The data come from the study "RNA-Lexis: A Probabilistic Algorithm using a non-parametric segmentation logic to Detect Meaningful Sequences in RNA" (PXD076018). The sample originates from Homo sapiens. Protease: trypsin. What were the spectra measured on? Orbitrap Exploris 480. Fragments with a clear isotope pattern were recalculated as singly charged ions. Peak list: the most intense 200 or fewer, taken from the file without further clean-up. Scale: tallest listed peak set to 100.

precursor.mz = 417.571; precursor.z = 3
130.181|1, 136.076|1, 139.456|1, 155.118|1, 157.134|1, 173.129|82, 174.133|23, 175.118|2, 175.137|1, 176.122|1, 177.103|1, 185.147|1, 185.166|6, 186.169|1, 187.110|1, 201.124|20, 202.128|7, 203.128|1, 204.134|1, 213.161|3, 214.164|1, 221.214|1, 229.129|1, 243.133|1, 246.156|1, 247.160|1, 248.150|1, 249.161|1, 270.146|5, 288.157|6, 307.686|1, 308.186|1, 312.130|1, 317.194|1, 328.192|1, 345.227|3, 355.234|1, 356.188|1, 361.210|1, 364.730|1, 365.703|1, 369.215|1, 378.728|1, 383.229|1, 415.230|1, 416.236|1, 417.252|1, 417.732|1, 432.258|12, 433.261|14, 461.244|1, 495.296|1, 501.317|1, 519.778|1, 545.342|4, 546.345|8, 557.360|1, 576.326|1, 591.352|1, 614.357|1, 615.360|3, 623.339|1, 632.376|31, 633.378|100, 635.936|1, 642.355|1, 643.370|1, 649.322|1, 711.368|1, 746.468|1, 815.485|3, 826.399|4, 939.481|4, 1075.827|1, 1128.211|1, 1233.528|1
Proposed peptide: QPHKQSISIGR (75%) / anything else (25%)
Observed mass: 1249.691 Da
Assignments:
| m/z | ion |
|---|---|
| 175.118 | y1 |
| 176.122 | y1 iso1 |
| 307.686 | y6-H2O++ |
| 345.227 | y3 |
| 415.230 | y4-NH3 |
| 432.258 | y4 |
| 545.342 | y5 |
| 632.376 | y6 |